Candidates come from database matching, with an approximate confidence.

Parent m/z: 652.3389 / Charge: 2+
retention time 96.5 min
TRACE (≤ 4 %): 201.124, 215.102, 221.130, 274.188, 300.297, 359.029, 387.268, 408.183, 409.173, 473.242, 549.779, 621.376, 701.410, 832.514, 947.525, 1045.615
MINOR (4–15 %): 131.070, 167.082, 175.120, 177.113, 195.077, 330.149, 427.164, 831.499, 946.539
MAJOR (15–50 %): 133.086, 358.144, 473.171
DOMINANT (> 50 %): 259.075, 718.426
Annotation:
y1+	175.120
b2-CH4SO+	195.077
internal VD	215.102
b2+	259.075
y2+	274.188
a3+	330.149
b3+	358.144
y3+	387.268
b4-CH4SO+	409.173
b4+	473.171
y5+	621.376
y6+	718.426
y8+	946.539
y9+	1045.615
Sequences that fit: {"[Gln->pyro-Glu]-QM[Oxidation]VDIPSFLVR": "99%"}
Modifications: cyclisation to pyroglutamate on the N-terminus and oxidation on M2
Chemical formula: C59H94N14O17S
Calculated mass: 1302.6642 Da
Mass error: -0.7 ppm
Matched intensity: 77%
Bonds covered: 8 of 10
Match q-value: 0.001
Source protein: 40S ribosomal protein S9, putative (PF3D7_0520000, Q8I3R0)
Residues: 139-149
Organism: Plasmodium falciparum
Order not fixed by the main ion series: Q1-M2, S7-F8

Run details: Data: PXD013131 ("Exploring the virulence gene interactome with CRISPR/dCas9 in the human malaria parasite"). The sample comes from Plasmodium falciparum 3D7. For digestion, trypsin was used. Fragmentation was carried out by HCD, with Q Exactive HF-X as the instrument.